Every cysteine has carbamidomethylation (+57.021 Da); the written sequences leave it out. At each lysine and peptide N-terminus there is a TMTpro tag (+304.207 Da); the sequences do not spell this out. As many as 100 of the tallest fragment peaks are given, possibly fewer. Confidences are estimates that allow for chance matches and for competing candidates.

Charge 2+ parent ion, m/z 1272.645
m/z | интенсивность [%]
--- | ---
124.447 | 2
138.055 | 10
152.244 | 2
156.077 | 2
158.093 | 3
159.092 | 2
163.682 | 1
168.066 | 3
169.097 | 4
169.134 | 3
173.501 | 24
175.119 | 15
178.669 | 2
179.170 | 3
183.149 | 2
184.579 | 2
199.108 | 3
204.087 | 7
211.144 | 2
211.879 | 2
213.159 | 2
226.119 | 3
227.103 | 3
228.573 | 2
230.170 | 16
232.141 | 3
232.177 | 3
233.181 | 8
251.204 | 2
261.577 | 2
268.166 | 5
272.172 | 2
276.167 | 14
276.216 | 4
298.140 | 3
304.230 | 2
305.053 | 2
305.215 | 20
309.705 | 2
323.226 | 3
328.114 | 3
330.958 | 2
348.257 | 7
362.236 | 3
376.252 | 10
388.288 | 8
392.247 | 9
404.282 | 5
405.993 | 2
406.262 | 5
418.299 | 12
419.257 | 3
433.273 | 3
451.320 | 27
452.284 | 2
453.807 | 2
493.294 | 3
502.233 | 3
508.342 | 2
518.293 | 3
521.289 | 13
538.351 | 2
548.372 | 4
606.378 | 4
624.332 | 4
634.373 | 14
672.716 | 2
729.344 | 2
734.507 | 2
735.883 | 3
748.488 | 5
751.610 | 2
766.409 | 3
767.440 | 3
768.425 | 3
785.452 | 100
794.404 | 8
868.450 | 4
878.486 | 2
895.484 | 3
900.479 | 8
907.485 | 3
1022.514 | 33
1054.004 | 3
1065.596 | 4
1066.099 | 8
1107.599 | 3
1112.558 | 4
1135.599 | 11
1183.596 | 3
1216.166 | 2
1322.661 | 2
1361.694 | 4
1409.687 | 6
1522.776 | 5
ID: SELCLDLPEAPDDPAVLETR - confident
Modified residues: only the fixed ones | Calculated mass: 2543.2750 Da | Explained intensity: 55% | Bonds covered: 14 of 19 | Order not fixed by the main ion series: P8-E9, P11-D12, P14-V16, L17-E18
Fragment assignments:
ion	m/z
y1-NH3	158.09
int AP	169.10
y1	175.12
int LP-CO	183.15
int PE-CO	199.11
int LP	211.14
int VL	213.16
int PE	227.10
int PAV	268.17
y2	276.17
int PEA	298.14
whole tag	305.22
int PDD	328.11
b1	392.25
a2	493.29
int LCLD	502.23
y4	518.29
b2	521.29
a3	606.38
b3	634.37
a4	766.41
y7-H2O	767.44
y7-NH3	768.43
y7	785.45
b4	794.40
y8	900.48
b5	907.49
b6	1022.51
a7	1107.60
y10	1112.56
b7	1135.60
y11	1183.60
b9	1361.69
y13	1409.69
y14	1522.78

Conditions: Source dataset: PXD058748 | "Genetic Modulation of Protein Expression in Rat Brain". Organism(s): Rattus norvegicus. Sample details: material: whole brain. For digestion, trypsin was used. Fragmentation: HCD; instrument: Orbitrap Fusion.